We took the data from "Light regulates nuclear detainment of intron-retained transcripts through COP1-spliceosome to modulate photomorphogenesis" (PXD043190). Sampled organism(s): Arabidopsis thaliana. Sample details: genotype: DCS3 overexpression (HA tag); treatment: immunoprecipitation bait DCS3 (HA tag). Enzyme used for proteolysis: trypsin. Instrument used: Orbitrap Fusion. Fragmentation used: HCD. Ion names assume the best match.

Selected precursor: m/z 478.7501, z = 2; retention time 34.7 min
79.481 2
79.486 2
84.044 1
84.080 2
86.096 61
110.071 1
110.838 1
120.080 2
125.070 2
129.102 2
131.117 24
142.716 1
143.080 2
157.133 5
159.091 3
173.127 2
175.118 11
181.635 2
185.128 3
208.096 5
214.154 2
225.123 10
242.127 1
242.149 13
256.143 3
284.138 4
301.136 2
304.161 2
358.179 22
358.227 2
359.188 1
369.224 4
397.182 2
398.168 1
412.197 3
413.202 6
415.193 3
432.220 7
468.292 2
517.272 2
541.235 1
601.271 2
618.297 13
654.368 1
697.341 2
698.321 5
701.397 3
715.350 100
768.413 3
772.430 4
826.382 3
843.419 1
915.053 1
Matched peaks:
* 175.118 = y1 +R
* 304.161 = y2 +E
* 432.220 = y3 +Q
* 618.297 = y4 +W
* 715.350 = y5 +P
* 358.179 = y5^2+
* 242.149 = b2 +IQ
* 415.193 = y3-17
* 601.271 = y4-17
* 301.136 = y4-17^2+
* 697.341 = y5-18
* 698.321 = y5-17
* 826.382 = y6-17
* 413.202 = y6-18^2+
* 225.123 = b2-17
* 214.154 = a2
* 256.143 = PW-28 internal
* 284.138 = PW internal
* 412.197 = QPW internal
* 84.044 = E-18 immonium
* 86.096 = L/I immonium
* 159.091 = W immonium
Candidate peptides:
1. IQPWQER [99%]
Error: -2.0 ppm
Explained intensity: 76%
Bonds covered: 5 of 6
Precursor neutral mass: 955.486 Da
Cleavage: one end was not made by the enzyme